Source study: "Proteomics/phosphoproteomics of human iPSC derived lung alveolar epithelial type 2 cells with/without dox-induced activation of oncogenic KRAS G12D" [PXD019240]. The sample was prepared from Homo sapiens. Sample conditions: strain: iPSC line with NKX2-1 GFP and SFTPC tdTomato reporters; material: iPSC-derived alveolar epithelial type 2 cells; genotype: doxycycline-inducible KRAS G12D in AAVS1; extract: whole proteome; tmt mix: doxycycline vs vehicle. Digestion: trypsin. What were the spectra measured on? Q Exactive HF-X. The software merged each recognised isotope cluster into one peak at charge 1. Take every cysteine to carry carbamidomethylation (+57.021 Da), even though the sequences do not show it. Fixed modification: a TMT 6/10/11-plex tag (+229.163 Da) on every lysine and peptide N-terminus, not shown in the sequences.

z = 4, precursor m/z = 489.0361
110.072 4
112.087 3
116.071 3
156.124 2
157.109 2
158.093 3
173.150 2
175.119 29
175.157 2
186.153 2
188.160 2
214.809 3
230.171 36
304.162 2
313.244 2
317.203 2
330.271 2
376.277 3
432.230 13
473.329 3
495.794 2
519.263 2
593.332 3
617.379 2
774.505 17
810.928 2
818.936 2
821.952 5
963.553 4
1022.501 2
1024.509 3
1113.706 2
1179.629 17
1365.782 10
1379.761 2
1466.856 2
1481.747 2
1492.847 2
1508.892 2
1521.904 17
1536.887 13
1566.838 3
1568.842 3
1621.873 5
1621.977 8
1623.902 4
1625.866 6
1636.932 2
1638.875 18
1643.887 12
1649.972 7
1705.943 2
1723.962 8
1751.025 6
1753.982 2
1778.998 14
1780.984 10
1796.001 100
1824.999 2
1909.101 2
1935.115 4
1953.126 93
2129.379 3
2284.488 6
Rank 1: SDSSKTDKLER, probability 0.99
Modifications: only the fixed ones; Error: +0.3 ppm; Protein: Nipped-B-like protein (NIPBL, Q6KC79); Protein positions: 858-868; Organism: Homo sapiens; Precursor neutral mass: 1952.115 Da; Order not fixed by the main ion series: S4-K5, T6-D7
Peak annotations:
- 112.087: immonium R-NH3
- 157.109: y1-H2O
- 158.093: y1-NH3
- 175.119: y1
- 230.171: tag ion
- 304.162: y2
- 317.203: b1
- 432.230: b2
- 495.794: y6^2
- 519.263: b3
- 774.505: y4
- 963.553: b5
- 1179.629: b7
- 1508.892: a8
- 1521.904: y9
- 1536.887: b8
- 1621.977: a9
- 1636.932: y10
- 1649.972: b9
- 1953.126: prec